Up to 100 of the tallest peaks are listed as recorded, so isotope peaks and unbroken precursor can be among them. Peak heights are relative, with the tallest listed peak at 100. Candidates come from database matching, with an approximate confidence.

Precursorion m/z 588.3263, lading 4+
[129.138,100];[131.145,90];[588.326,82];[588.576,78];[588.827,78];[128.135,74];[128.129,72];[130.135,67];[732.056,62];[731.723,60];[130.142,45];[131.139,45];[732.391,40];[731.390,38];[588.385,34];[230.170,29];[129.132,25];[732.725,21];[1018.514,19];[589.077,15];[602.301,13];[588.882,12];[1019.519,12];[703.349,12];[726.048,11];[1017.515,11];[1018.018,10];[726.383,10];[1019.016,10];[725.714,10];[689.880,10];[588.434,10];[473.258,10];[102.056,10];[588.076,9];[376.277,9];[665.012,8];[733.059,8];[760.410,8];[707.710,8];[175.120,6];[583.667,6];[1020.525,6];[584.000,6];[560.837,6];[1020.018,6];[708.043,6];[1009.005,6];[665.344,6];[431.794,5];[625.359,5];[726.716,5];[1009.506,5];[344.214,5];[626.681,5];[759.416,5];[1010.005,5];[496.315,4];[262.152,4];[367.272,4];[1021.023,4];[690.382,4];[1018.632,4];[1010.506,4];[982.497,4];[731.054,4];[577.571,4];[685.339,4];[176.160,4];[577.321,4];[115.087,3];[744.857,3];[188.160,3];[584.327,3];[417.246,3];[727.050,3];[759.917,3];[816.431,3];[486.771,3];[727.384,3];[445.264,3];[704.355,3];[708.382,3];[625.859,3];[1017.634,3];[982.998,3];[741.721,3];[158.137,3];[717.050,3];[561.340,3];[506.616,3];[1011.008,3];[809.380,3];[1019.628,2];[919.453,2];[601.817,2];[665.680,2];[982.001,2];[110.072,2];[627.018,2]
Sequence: (tmt)-NEETLREEEEEK(tmt)K(tmt) (prob. 99%)
Mods: a TMT 6/10/11-plex tag on the N-terminus, a TMT 6/10/11-plex tag on K12 and a TMT 6/10/11-plex tag on K13
Chemical formula: C91[13C]12H171N22[15N]3O36
Monoisotopic mass: 2349.2632 Da
Explained intensity: 63%
Backbone bonds with an ion: 12 of 12
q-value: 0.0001
Source protein: Small ribosomal subunit protein mS25 (MRPS25, P82663)
Position in protein: 109-121
Protein's organism: Homo sapiens
Interpreted peaks:
129.138: tag reporter
131.145: tag reporter
588.326: prec(4+)
588.576: prec(4+) isotope
588.827: prec(4+) 2nd isotope
128.135: tag reporter
128.129: tag reporter
130.135: tag reporter
130.142: tag reporter
131.139: tag reporter
230.170: whole tag
129.132: tag reporter
589.077: prec(4+) 3rd isotope
602.301: b3
703.349: b4
689.880: y7(2+)
473.258: b2
102.056: immonium E
376.277: y1
583.667: y10(3+)
584.000: y10(3+) isotope
560.837: y5(2+)
431.794: y3(2+)
625.359: y6(2+)
344.214: b1
626.681: y11(3+)
759.416: y8-17(2+)
496.315: y4(2+)
367.272: y2(2+)
690.382: y7(2+) isotope
685.339: b4-18
744.857: b10(2+)
759.917: y8-17(2+) isotope
816.431: b5
486.771: b6(2+)
445.264: a2
704.355: b4 isotope
625.859: y6(2+) isotope
561.340: y5(2+) isotope
809.380: b11(2+)
627.018: y11(3+) isotope

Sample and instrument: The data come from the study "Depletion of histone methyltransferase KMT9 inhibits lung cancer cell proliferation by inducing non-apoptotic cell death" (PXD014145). Sample organism: Homo sapiens. Recorded for this sample: strain: A549; material: cells; time: 3 days after transfection; medium: DMEM with 10% fetal calf serum; mixed conditions: siControl and siKMT9alpha knock-down, 4 replicates each. Protease for the digest: trypsin. These are HCD spectra acquired on Q Exactive.